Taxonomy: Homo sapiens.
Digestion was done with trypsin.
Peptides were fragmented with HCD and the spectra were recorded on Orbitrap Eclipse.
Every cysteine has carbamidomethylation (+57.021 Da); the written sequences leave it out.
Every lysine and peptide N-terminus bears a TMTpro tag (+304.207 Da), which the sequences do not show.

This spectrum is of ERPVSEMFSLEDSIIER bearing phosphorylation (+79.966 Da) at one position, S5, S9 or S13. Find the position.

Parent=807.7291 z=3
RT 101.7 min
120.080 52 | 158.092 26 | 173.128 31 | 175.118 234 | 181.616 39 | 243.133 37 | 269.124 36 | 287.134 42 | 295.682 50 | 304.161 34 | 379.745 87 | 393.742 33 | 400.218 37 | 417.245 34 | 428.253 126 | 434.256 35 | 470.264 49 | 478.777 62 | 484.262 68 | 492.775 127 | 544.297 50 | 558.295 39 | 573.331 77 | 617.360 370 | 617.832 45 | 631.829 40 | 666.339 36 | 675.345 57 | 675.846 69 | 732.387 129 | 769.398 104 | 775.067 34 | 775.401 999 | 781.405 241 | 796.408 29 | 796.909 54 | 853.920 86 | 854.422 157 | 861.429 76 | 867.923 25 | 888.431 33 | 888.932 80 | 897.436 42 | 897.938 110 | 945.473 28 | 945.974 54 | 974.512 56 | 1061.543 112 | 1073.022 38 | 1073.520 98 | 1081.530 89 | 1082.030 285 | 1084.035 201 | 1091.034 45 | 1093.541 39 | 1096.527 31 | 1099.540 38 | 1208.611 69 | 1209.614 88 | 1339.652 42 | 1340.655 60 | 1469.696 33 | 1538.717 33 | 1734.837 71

Supporting ion data: y9 at 1061.543, y10 at 1208.611 and y11 at 1339.652. Fit: S5, not S9. Modification at S5 explains y5 at 617.360, y7 at 861.429 and y9 at 1061.543; modification at S13 does not. S5 is the site: ERPVS[Phospho]EMFSLEDSIIER.

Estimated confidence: 0.99
Labelled peaks:
175.118,y1
304.161,y2
417.245,y3
617.360,y5
732.387,y6
861.429,y7
974.512,y8
1061.543,y9
1208.611,y10
1339.652,y11
434.256,b1
295.682,b2++
393.742,b4++
158.092,y1-NH3
287.134,y2-NH3
400.218,y3-NH3
945.473,y16-H3PO4++
573.331,b2-NH3
428.253,b5-H3PO4++
492.775,b6-H3PO4++
558.295,b7-H3PO4++
631.829,b8-H3PO4++
675.345,b9-H3PO4++
796.408,b11-H3PO4++
853.920,b12-H3PO4++
897.436,b13-H3PO4++
775.067,precursor-H3PO4+++
120.080,imm. F
675.846,b9-H3PO4++ M+1
796.909,b11-H3PO4++ M+1
854.422,b12-H3PO4++ M+1
945.974,y16-H3PO4++ M+1
1209.614,y10 M+1
1340.655,y11 M+1